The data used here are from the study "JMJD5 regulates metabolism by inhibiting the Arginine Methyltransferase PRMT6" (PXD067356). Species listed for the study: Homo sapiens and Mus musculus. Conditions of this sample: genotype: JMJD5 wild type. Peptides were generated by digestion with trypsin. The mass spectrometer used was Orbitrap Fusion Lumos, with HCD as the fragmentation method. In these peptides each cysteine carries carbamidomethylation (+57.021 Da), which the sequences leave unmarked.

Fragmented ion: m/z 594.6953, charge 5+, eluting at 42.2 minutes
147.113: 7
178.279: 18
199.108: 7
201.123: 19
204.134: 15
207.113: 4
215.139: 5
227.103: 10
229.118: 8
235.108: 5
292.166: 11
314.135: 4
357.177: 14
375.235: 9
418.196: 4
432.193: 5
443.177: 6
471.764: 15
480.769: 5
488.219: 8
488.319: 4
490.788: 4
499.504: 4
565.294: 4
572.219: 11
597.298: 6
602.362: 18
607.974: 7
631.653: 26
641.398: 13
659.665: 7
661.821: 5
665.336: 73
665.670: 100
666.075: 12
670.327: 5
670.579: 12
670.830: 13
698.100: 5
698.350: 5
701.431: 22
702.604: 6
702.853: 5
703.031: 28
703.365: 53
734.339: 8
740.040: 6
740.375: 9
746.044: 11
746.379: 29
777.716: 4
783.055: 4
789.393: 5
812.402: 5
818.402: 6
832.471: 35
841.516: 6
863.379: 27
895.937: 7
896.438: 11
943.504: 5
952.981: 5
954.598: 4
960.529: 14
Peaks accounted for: y16 3+ isotope (665.670), y16 3+ (665.336), y17 3+ isotope (703.365), y18 3+ isotope (746.379), y17 3+ (703.031), b7 (863.379), y15 3+ (631.653), y2 (204.134), y18 3+ (746.044), int PESEE (572.219), b2 (292.166), b6 (734.339), y14 3+ (607.974), y1 (147.113), y9 2+ (597.298), int PESE (443.177), y10 2+ (661.821), b7 2+ (432.193), int PES (314.135)
Possible sequences:
1. YKPESEELTAERITEFCHRFLEGK (90%)
PTMs: only the fixed ones; Elemental formula: C131H201N35O42S; Precursor error: +0.4 ppm; Matched intensity: 52%; Backbone bonds with an ion: 10 of 23; Source protein: Protein disulfide-isomerase (P4HB, P07237); Residues: 327-350